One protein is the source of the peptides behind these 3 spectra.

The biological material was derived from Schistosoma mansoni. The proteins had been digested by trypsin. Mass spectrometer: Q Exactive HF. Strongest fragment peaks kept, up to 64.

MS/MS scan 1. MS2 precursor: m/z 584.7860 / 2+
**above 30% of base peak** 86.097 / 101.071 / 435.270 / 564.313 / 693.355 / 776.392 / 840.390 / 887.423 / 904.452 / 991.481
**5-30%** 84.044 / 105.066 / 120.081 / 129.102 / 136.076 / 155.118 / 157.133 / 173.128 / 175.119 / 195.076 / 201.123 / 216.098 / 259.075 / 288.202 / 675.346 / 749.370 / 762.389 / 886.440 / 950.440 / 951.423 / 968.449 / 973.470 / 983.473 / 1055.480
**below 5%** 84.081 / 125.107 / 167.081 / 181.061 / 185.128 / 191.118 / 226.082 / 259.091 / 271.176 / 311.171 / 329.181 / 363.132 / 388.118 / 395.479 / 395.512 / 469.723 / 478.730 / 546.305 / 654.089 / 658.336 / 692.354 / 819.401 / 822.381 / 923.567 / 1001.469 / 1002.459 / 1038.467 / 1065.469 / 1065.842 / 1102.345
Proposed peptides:
1) LSQM[+15.9949]EEFIR (99%)
Peaks accounted for: Imm-E-H2O at 84.044; Imm-L/I at 86.097; Imm-Q at 101.071; Imm-F at 120.081; a(2) at 173.128; y(1) at 175.119; b(2) at 201.123; internal-SQ at 216.098; internal-EE at 259.091; y(2)-NH3 at 271.176; y(2) at 288.202; b(3)-H2O at 311.171; b(3) at 329.181; internal-SQM[+15.9949] at 363.132; y(3) at 435.270; y(4)-H2O at 546.305; y(4) at 564.313; y(5)-H2O at 675.346; y(5) at 693.355; y(6)-CH4SO at 776.392; y(6)-H2O at 822.381; y(6) at 840.390; y(7)-CH4SO at 904.452; y(7)-H2O at 950.440; y(7)-NH3 at 951.423; y(7) at 968.449; y(8)-CH4SO at 991.481; y(8) at 1055.480

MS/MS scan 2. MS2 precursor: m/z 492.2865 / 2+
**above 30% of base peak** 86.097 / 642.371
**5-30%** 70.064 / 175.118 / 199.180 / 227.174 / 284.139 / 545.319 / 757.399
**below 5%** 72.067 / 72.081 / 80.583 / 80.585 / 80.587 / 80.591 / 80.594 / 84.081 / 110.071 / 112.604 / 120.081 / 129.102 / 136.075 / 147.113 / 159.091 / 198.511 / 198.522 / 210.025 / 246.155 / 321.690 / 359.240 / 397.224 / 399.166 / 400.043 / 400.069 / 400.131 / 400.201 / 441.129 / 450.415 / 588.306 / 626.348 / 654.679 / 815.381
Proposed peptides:
1) LIDPWIAR (99%)
Peaks accounted for: Imm-P at 70.064; Imm-L/I at 86.097; Imm-W at 159.091; y(1) at 175.118; a(2) at 199.180; b(2) at 227.174; y(2) at 246.155; internal-PW at 284.139; y(5) 2+ at 321.690; y(3) at 359.240; internal-PWI at 397.224; internal-DPW at 399.166; y(4) at 545.319; y(5) at 642.371; y(6) at 757.399

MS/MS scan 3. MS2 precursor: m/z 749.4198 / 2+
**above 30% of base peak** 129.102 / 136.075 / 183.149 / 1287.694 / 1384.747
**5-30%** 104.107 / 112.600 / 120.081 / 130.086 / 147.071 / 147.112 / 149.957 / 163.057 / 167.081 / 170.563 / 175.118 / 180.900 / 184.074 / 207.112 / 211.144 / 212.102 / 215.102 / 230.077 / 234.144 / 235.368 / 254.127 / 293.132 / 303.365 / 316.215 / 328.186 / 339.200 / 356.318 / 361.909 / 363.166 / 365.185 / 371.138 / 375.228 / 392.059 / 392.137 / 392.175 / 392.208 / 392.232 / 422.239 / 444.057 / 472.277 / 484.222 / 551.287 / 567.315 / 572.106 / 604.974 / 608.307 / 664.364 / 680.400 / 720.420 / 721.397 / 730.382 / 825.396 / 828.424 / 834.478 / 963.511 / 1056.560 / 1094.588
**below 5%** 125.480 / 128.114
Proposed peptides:
1) LPPNIEIIAATMSK (99%)
Peaks accounted for: y(1)-H2O at 129.102; y(1)-NH3 at 130.086; y(1) at 147.112; a(2) at 183.149; b(2) at 211.144; y(2) at 234.144; y(3) at 365.185; b(4) at 422.239; internal-PNIEI at 567.315; y(6) at 608.307; b(6) at 664.364; internal-PNIEII at 680.400; y(8) at 834.478; y(9) at 963.511; y(12) at 1287.694; y(13) at 1384.747

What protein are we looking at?
Tegument antigen (A12, P14202).

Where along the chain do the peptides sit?
LSQMEEFIR (7-15), LIDPWIAR (46-53), LPPNIEIIAATMSK (96-109).

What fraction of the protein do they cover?
Of the 190 residues in the protein, the peptides cover 31, or 16%.